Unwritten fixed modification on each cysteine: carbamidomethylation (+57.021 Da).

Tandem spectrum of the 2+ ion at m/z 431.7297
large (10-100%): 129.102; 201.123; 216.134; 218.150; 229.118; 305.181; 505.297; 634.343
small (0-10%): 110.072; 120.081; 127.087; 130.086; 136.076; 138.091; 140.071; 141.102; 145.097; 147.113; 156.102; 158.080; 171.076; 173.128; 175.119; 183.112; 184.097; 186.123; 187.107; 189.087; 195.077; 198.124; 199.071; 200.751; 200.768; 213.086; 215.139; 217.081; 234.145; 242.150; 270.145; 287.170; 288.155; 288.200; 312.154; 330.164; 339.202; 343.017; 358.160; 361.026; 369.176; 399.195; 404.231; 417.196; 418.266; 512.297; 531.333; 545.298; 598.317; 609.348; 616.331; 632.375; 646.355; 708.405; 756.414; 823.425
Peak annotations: 218.150 (y2), 305.181 (y3), 418.266 (y4), 505.297 (y5), 634.343 (y6), 229.118 (b2), 358.160 (b3), 287.170 (y3-H2O), 288.155 (y3-NH3), 616.331 (y6-H2O), 201.123 (a2), 330.164 (a3), 189.087 (int(ES-CO)), 198.124 (int(SK-H2O)), 199.071 (int(ES-H2O)), 216.134 (int(SK)), 217.081 (int(ES)), 417.196 (int(ESLS))
Ranking:
#1 DLESLSKA: confident
Molecular formula: C36H63N9O15 | Calculated mass: 861.4444 Da | Cleavages seen: 5 of 7 | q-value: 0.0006 | Observed mass: 861.445 Da

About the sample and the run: The sample is from Apis mellifera. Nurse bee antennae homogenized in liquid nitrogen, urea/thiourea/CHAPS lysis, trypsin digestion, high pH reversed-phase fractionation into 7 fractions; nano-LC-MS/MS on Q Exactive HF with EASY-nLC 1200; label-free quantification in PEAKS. The peptides come from proteins digested with trypsin.